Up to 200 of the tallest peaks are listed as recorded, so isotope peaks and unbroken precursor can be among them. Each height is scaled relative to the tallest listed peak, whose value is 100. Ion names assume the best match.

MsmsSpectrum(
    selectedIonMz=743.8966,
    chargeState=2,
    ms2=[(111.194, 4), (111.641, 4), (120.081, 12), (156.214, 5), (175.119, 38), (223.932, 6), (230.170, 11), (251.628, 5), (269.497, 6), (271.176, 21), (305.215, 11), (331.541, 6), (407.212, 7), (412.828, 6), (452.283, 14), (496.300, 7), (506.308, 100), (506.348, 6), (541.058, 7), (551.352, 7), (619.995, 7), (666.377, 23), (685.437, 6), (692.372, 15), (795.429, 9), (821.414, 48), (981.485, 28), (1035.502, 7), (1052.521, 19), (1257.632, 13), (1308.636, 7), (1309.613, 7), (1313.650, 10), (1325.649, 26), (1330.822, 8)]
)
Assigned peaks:
175.12: y1
506.31: y4
692.37: y6
821.41: y7
1035.50: y9
452.28: b1
551.35: b2
666.38: b3
981.49: b6
1052.52: b7
271.18: y2-NH3
120.08: imm(F)
305.22: intact tag
Best match: [TMTpro]-FVDEADAFLR
How sure: 99%
Mods: a TMTpro tag on the N-terminus
Molecular formula: C62[13C]7H104N14[15N]2O20
Precursor error: -0.1 ppm
Intensity explained: 67%
Backbone bonds with an ion: 7 of 9
Protein match: ATPase family AAA domain-containing protein 3A (Atad3a, Q925I1)

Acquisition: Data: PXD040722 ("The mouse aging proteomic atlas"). The material is from Mus musculus. The sample: strain: C57BL/6J; genotype: wild type; mixed in run: ages 6, 15, 24 and 30 months. Proteins were cut into peptides with trypsin. Acquired on Orbitrap Fusion Lumos.